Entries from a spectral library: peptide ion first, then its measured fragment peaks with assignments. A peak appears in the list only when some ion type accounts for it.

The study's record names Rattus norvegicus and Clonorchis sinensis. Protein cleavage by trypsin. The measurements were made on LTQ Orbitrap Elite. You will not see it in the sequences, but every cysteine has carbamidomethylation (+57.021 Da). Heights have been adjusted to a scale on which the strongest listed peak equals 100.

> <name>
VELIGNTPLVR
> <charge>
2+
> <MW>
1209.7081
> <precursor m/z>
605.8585
| mass/charge | I [%] | Ion |
| :-: | :-: | :-: |
| 102.055 | 10.4 | immonium E |
| 175.118 | 41.1 | y1 |
| 201.122 | 64.4 | a2 |
| 229.117 | 100.0 | b2 |
| 342.202 | 15.9 | b3 |
| 467.292 | 15.9 | y4-NH3 |
| 484.322 | 11.7 | y4 |
| 756.433 | 67.1 | y7 |
| 869.513 | 31.3 | y8 |
| 982.587 | 15.0 | y9 |
Conf.: almost certain, 99%